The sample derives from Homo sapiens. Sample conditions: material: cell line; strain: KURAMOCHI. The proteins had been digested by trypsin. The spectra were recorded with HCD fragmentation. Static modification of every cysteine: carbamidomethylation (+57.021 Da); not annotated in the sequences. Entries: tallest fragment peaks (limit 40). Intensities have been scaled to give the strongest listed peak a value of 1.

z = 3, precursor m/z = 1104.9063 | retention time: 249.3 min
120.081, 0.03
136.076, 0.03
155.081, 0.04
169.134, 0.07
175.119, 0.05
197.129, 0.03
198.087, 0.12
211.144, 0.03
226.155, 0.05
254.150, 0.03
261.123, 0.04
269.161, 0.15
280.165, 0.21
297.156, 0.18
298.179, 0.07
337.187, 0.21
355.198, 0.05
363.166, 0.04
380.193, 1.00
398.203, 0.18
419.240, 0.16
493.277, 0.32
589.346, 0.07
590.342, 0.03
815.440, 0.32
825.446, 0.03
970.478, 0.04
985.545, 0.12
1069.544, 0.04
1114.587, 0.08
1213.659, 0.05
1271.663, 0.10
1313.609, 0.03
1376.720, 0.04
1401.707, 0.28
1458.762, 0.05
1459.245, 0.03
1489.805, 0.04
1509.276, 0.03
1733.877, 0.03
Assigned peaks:
m/z 175.119: y1 +R
m/z 419.240: y3 +PF
m/z 589.346: y5 +GI
m/z 815.440: y7 +PE
m/z 985.545: y9 +GL
m/z 493.277: y9++
m/z 1114.587: y10 +E
m/z 1213.659: y11 +V
m/z 1376.720: y12 +Y
m/z 1489.805: y13 +L
m/z 1733.877: y15 +ED
m/z 1271.663: y22++
m/z 1401.707: y24++ +PY
m/z 198.087: b2 +(carb)-GP
m/z 297.156: b3 +V
m/z 398.203: b4 +T
m/z 380.193: b4-H2O
m/z 269.161: a3
m/z 169.134: int. PV-CO
m/z 197.129: int. PV
m/z 211.144: int. IP
m/z 261.123: int. PY
m/z 363.166: int. FQS
m/z 120.081: Imm-F
m/z 136.076: Imm-Y
What it could be: {"(carb)-GPVTIPYPLFQSHVEDLYVEGLPEGIPFR": "almost certain"}
Chemical formula: C156H230N36O44; Calculated monoisotopic mass: 3311.6867 Da; Mass error: +3.1 ppm; Bond coverage: 15 of 28; Protein match: General transcription factor II-I (GTF2I, P78347); Protein positions: 381-409; Taxon: Homo sapiens; Neutral mass: 3311.697 Da; Stretches of unproven order: G1-P2, P6-Y7, P8-V14, E15-D16, G21-L22, P23-E24, G25-I26, P27-F28